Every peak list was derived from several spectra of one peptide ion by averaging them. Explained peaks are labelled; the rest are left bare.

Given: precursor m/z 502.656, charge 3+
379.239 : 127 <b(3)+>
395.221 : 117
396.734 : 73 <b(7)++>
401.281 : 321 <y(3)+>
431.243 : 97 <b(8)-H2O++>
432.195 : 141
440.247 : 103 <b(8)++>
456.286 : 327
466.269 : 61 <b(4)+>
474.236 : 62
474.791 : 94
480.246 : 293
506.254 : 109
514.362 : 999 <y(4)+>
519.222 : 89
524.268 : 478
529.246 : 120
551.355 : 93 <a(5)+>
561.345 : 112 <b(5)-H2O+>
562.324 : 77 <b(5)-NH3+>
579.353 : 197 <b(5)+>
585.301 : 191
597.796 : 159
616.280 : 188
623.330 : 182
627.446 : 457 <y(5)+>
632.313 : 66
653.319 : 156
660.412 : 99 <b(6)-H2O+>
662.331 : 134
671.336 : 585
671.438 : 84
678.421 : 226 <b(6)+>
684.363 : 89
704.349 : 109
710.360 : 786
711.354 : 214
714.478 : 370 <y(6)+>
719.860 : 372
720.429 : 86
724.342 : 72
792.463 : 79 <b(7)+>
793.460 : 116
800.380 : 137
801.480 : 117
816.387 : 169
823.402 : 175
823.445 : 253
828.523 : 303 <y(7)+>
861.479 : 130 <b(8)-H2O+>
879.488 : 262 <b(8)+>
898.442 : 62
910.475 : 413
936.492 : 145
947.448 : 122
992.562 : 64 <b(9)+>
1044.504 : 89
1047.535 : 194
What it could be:
1) KLHSLVNSLLLLR | very strong, 99%
Matched intensity: 37%; Bonds covered: 8 of 12

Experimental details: Sample: Zea mays. Method used for fragmentation: CID.